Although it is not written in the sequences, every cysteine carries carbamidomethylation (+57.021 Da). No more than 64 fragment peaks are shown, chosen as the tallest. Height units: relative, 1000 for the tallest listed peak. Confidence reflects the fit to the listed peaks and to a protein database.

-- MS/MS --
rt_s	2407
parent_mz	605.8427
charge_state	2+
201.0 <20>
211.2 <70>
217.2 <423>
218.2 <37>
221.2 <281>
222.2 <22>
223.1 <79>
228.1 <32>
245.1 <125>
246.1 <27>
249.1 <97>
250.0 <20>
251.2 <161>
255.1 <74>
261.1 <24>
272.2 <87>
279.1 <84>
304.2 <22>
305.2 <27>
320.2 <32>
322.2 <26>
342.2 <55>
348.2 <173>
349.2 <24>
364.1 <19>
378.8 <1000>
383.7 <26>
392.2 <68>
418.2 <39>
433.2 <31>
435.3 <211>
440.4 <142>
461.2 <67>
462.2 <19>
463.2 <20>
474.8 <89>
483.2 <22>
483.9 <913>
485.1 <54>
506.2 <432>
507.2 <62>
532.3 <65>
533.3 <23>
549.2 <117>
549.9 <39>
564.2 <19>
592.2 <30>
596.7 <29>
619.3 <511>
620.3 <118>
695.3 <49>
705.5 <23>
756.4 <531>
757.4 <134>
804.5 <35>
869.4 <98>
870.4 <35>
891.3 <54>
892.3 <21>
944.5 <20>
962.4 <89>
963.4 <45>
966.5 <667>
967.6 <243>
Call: LMPIHLAYPR (confident)
Mods: none | Formula: C57H91N15O12S | Mass error: +1.3 ppm | Matched intensity: 72% | Bonds covered: 7 of 9 | Source protein: Aliphatic sulfonates import ATP-binding protein SsuB (ssuB, P97027) | Position in protein: 214-223 | Species: Bacillus subtilis | Residues the ladder does not order: A7-Y8, P9-R10
Explained peaks: 217.2 a2, 245.1 b2, 255.1 y2-NH3, 272.2 y2, 342.2 b3, 378.8 y6^2+, 418.2 y3-NH3, 435.3 y7^2+ or y3, 483.9 y8^2+, 506.2 y4, 507.2 y4 M+1, 549.2 y9^2+, 592.2 b5, 619.3 y5, 620.3 y5 M+1, 705.5 b6, 756.4 y6, 757.4 y6 M+1, 869.4 y7, 870.4 y7 M+1, 966.5 y8, 967.6 y8 M+1

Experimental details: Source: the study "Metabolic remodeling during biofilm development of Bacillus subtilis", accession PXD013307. This one is from Bacillus subtilis subsp. subtilis NCIB 3610 = ATCC 6051 = DSM 10. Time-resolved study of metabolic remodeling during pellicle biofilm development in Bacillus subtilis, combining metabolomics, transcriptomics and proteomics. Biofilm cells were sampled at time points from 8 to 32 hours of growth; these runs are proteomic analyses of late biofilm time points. Sample conditions: strain: NCIB 3610; material: pellicle biofilm cells; time: 28 h. Protein cleavage by trypsin. For these spectra the fragmentation method was HCD. Fragment m/z values are accurate only to about 0.5.